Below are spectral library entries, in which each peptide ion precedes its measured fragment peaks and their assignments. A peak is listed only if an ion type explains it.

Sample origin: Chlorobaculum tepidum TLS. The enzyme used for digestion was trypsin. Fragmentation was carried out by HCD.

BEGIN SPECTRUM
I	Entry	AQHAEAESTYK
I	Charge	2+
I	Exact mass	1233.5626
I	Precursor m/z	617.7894
#m/z|intensità|assegnazione
181.108|6|HA-CO internal
183.076|17|b2-NH3
200.103|18|b2
201.087|10|AE internal
209.103|18|HA internal
310.176|34|y2
319.151|23|b3-H2O
320.136|10|b3-NH3
337.162|43|b3
338.145|6|HAE internal
401.168|5|AEAE internal
408.198|9|b4
411.224|14|y3
498.256|18|y4
518.241|100|y9^2
537.242|9|b5
573.267|11|y10-H2O^2
573.757|17|y10-NH3^2
608.280|8|b6
698.335|24|y6
737.320|9|b7
809.364|7|y7-H2O
827.377|40|y7
898.416|81|y8
907.386|10|b9-H2O
1035.474|59|y9
END SPECTRUM
Estimated probability: 99%

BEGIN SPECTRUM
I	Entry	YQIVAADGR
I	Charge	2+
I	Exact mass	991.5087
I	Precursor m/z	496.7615
#m/z|intensità|assegnazione
185.165|4|IV-CO internal
213.160|4|IV internal
214.155|3|QI-CO internal
215.114|4|y2-NH3
232.140|53|y2
242.150|2|QI internal
258.108|1|AAD internal
264.134|3|a2
275.103|17|b2-NH3
284.197|3|IVA internal
292.129|71|b2
330.141|4|y3-NH3
347.168|4|y3
357.176|2|VAAD internal
401.178|3|y4-NH3
405.213|8|b3
406.224|5|y8-H2O^2
418.205|9|y4
472.215|4|y5-NH3
489.242|39|y5
571.283|1|y6-NH3
588.310|66|y6
683.383|1|y7-H2O
684.369|1|y7-NH3
701.394|100|y7
812.425|15|y8-NH3
829.449|4|y8
END SPECTRUM
Estimated probability: 99%